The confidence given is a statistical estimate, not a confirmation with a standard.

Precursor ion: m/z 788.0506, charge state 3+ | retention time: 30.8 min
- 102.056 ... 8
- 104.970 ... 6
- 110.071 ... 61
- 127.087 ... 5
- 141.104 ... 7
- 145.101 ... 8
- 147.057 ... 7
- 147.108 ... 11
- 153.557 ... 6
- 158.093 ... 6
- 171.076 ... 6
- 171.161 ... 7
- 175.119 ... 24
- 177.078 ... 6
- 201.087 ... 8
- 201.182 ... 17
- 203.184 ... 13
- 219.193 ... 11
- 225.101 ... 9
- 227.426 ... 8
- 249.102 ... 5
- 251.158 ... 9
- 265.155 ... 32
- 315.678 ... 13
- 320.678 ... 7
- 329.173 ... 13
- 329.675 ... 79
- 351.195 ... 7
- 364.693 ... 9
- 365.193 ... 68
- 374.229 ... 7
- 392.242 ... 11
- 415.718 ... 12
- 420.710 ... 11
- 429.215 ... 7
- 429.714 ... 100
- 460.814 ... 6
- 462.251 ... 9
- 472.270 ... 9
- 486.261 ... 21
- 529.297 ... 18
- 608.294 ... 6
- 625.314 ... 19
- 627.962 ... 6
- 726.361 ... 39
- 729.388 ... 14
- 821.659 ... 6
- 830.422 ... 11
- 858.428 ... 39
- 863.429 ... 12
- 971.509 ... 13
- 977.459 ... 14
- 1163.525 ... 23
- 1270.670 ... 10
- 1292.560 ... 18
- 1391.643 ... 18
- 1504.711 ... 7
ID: [iTRAQ8plex]-SHEAEIVEGENHTYC[Propionamide]IR
How sure: likely
Assignments:
- 102.056 ... 8 "immonium E"
- 104.970 ... 6 "none"
- 110.071 ... 61 "immonium H"
- 127.087 ... 5 "none"
- 141.104 ... 7 "none"
- 145.101 ... 8 "none"
- 147.057 ... 7 "none"
- 147.108 ... 11 "none"
- 153.557 ... 6 "none"
- 158.093 ... 6 "y1-NH3"
- 171.076 ... 6 "none"
- 171.161 ... 7 "none"
- 175.119 ... 24 "y1"
- 177.078 ... 6 "none"
- 201.087 ... 8 "int(EA)"
- 201.182 ... 17 "none"
- 203.184 ... 13 "none"
- 219.193 ... 11 "none"
- 225.101 ... 9 "none"
- 227.426 ... 8 "none"
- 249.102 ... 5 "none"
- 251.158 ... 9 "none"
- 265.155 ... 32 "b2++"
- 315.678 ... 13 "none"
- 320.678 ... 7 "b3-H2O++"
- 329.173 ... 13 "none"
- 329.675 ... 79 "b3++"
- 351.195 ... 7 "none"
- 364.693 ... 9 "none"
- 365.193 ... 68 "b4++"
- 374.229 ... 7 "none"
- 392.242 ... 11 "b1"
- 415.718 ... 12 "none"
- 420.710 ... 11 "b5-H2O++"
- 429.215 ... 7 "none"
- 429.714 ... 100 "b5++"
- 460.814 ... 6 "none"
- 462.251 ... 9 "y3"
- 472.270 ... 9 "none"
- 486.261 ... 21 "b6++"
- 529.297 ... 18 "b2"
- 608.294 ... 6 "y4-NH3"
- 625.314 ... 19 "y4"
- 627.962 ... 6 "none"
- 726.361 ... 39 "y5"
- 729.388 ... 14 "b4"
- 821.659 ... 6 "none"
- 830.422 ... 11 "none"
- 858.428 ... 39 "b5"
- 863.429 ... 12 "y6"
- 971.509 ... 13 "b6"
- 977.459 ... 14 "y7"
- 1163.525 ... 23 "y9"
- 1270.670 ... 10 "none"
- 1292.560 ... 18 "y10"
- 1391.643 ... 18 "y11"
- 1504.711 ... 7 "y12"

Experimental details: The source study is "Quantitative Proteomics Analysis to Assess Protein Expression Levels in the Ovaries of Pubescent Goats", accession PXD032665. Source organism: Capra hircus. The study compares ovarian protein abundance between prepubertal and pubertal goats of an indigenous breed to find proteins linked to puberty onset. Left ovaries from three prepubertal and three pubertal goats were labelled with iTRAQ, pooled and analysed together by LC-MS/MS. Conditions of this sample: strain: Anhui white goat; material: ovary; itraq mix: prepubertal and pubertal ovaries. Cleavage enzyme: trypsin. These spectra were measured on Q Exactive HF.